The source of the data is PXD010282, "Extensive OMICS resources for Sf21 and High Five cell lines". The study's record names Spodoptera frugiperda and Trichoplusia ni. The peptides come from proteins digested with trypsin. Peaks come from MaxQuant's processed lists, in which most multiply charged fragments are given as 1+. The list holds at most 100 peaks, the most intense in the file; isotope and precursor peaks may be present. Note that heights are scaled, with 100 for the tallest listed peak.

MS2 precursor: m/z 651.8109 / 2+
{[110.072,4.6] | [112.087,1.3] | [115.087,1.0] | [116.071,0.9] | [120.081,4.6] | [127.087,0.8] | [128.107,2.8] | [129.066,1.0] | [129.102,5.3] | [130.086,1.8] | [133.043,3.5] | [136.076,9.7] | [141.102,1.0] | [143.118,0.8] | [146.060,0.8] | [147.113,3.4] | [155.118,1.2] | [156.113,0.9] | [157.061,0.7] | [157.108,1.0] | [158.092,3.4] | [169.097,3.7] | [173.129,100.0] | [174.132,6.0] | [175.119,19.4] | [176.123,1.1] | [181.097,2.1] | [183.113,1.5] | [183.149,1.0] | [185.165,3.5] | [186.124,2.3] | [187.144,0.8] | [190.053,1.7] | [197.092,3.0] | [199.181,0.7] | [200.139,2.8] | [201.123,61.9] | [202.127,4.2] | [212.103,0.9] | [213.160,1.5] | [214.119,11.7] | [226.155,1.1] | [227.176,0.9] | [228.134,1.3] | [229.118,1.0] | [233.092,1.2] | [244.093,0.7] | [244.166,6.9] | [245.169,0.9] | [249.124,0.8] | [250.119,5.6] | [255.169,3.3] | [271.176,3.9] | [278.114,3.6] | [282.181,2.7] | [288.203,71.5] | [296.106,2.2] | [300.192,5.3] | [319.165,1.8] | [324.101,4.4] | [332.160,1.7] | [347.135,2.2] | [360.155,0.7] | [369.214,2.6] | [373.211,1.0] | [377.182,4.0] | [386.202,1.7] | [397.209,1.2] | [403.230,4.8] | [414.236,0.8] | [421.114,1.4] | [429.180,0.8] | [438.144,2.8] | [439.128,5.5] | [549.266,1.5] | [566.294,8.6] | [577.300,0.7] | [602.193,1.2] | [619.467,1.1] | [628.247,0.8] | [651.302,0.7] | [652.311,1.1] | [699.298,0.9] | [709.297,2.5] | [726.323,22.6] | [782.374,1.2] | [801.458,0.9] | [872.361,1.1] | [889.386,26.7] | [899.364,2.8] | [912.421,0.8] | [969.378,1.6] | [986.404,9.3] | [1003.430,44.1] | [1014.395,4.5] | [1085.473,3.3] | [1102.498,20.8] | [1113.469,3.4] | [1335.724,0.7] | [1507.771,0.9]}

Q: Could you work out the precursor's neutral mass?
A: Taking the proton mass 1.00728 off the m/z and then multiplying by 2 gives 1301.607 Da.

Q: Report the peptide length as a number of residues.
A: Peptide length = 10 residues.

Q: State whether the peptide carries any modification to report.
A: Modified: yes (carbamidomethylation on C6).

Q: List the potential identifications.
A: SLVNYC[Carbamidomethyl]YDLR
Confidence: near certain, 99%

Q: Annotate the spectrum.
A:
112.087 immonium R-NH3
133.043 immonium C(cam)
136.076 immonium Y
157.108 y1-H2O
158.092 y1-NH3
173.129 a2
174.132 a2 isotope
175.119 y1
176.123 y1 isotope
183.113 b2-H2O
185.165 int LV-CO
186.124 int VN-CO
201.123 b2
202.127 b2 isotope
213.160 int LV
214.119 int VN
229.118 int DL
250.119 int NY-CO
271.176 y2-NH3
278.114 int NY
282.181 b3-H2O
288.203 y2
296.106 int YC[Carbamidomethyl]-CO
300.192 b3
324.101 int YC[Carbamidomethyl]
377.182 int VNY
386.202 y3-NH3
397.209 b4-NH3
403.230 y3
414.236 b4
438.144 int NYC[Carbamidomethyl]
439.128 int C[Carbamidomethyl]YD
549.266 y4-NH3
566.294 y4
577.300 b5
602.193 int YC[Carbamidomethyl]YD
709.297 y5-NH3
726.323 y5
872.361 y6-NH3
889.386 y6
986.404 y7-NH3
1003.430 y7
1085.473 y8-NH3
1102.498 y8